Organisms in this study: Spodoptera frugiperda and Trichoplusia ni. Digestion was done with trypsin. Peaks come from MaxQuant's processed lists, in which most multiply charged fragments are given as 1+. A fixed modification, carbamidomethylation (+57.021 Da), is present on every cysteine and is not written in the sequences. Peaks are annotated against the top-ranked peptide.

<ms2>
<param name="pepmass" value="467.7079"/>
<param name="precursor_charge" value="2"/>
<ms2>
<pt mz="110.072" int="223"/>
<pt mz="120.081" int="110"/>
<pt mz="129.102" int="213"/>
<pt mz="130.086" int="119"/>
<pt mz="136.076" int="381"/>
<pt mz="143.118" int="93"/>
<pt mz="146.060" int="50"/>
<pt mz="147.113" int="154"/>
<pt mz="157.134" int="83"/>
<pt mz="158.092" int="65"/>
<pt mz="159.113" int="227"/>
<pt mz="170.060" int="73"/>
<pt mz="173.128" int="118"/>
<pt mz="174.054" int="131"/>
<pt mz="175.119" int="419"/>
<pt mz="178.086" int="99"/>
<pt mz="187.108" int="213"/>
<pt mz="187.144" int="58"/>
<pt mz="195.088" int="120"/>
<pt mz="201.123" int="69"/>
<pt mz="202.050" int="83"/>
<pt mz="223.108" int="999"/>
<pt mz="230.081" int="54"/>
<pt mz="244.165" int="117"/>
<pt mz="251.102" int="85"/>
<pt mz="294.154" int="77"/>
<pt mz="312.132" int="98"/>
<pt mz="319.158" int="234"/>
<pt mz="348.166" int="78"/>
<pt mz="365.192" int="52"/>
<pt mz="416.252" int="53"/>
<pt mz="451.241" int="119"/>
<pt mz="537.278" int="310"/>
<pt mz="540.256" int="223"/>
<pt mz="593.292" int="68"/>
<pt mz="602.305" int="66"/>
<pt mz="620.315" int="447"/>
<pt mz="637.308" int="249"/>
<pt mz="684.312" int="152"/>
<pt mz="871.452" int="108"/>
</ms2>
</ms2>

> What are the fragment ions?
175.119 -> y1 +R; 365.192 -> y2 +W[Trp->Kynurenin]; 537.278 -> y4 +TA; 684.312 -> y5 +M[Oxidation]; 251.102 -> b2 +SY; 158.092 -> y1-NH3; 348.166 -> y2-NH3; 620.315 -> y5-CH4SO; 223.108 -> a2; 136.076 -> imm. Y

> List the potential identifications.
  SYM[Oxidation]TAW[Trp->Kynurenin]R [high, 90%]

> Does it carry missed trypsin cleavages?
Missed sites: 0.

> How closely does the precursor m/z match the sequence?
By calculation the m/z is 467.7080, which means an error of -0.2 ppm.